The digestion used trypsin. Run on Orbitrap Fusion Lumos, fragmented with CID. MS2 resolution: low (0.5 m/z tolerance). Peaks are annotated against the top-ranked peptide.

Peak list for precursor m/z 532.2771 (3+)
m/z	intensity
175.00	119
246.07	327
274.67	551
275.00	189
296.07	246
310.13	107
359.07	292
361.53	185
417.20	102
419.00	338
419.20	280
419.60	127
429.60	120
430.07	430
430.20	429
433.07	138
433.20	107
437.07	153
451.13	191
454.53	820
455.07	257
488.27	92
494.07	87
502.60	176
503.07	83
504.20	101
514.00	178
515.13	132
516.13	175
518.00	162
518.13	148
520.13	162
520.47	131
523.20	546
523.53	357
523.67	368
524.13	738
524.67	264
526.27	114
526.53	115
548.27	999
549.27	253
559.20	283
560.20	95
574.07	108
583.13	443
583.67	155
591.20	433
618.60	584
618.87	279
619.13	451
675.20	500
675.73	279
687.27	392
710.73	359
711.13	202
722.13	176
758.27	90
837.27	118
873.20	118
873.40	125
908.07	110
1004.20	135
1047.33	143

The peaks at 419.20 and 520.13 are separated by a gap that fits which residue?
Spacing 100.93 -> threonine (T), residue mass 101.05.

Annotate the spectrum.
y1 +R 175.00
y2 +A 246.07
y3 +L 359.07
y4 +A 430.07
y5 +E 559.20
y6 +Q 687.27
y7 +A 758.27
y8 +D 873.40
y8²⁺ 437.07
y9²⁺ +M 502.60
b1 +(+304.21)-N 419.20
b2 +T 520.13
b3 +A 591.20
b5 +MD 837.27
b6²⁺ +A 454.53
b8²⁺ +QE 583.13
b9²⁺ +A 618.60
b10²⁺ +L 675.20
b11²⁺ +A 710.73
precursor-H2O³⁺ 526.27
y5 M+1 560.20

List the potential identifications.
(+304.21)-NTAMDAQEALAR (confidence 99%)

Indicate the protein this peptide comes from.
Arginine/serine-rich coiled-coil protein 2 (RSRC2, Q7L4I2), residues 230 to 241.